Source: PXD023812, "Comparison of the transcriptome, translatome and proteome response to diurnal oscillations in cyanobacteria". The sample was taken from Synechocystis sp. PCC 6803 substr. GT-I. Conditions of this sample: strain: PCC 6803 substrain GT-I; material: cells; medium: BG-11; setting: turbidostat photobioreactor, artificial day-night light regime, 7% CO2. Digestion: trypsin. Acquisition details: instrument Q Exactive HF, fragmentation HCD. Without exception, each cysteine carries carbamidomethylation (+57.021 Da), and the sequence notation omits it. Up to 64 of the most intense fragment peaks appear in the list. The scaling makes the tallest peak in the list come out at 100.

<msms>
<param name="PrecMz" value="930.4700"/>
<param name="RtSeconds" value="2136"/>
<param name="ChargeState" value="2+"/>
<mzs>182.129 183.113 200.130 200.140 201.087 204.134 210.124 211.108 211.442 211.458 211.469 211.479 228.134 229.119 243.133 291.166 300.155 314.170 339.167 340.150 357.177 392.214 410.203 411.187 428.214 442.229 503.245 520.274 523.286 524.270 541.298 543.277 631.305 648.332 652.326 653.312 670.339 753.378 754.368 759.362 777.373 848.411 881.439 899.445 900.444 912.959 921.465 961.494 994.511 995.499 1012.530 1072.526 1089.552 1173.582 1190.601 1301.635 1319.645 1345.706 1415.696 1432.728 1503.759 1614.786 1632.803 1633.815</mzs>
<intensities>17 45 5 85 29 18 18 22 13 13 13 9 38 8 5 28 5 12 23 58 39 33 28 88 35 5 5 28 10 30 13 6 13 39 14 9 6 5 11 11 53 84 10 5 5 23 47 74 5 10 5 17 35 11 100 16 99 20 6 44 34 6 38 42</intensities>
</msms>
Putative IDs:
* QVEALETQLAEQQTSGK, 99%
Modified residues: none
Protein: Chaperone protein ClpB 2 (clpB2, P74361)
Residues: 514-530
Organism: Synechocystis sp.
Neutral mass: 1858.925 Da
Order taken from the database: Q1-V2, G16-K17
Labelled peaks: 200.140 = a2, 201.087 = internal EA, 204.134 = y2, 210.124 = b2-H2O, 211.108 = b2-NH3, 228.134 = b2, 229.119 = internal VE, 243.133 = internal LE, 291.166 = y3, 300.155 = internal VEA, 314.170 = internal EAL, 339.167 = b3-H2O, 340.150 = b3-NH3, 357.177 = b3, 392.214 = y4, 410.203 = b4-H2O, 411.187 = b4-NH3, 428.214 = b4, 442.229 = internal QLAE, 503.245 = y5-NH3, 520.274 = y5, 523.286 = b5-H2O, 524.270 = b5-NH3, 541.298 = b5, 631.305 = y6-NH3, 648.332 = y6, 652.326 = b6-H2O, 653.312 = b6-NH3, 670.339 = b6, 753.378 = b7-H2O, 754.368 = b7-NH3, 759.362 = y7-H2O, 777.373 = y7, 848.411 = y8, 881.439 = b8-H2O, 899.445 = b8, 900.444 = b8+i, 921.465 = prec-H2O(2+), 961.494 = y9, 994.511 = b9-H2O, 995.499 = b9-NH3, 1012.530 = b9, 1072.526 = y10-NH3, 1089.552 = y10, 1173.582 = y11-NH3, 1190.601 = y11, 1301.635 = y12-H2O, 1319.645 = y12, 1415.696 = y13-NH3, 1432.728 = y13, 1503.759 = y14, 1614.786 = y15-H2O, 1632.803 = y15, 1633.815 = y15+i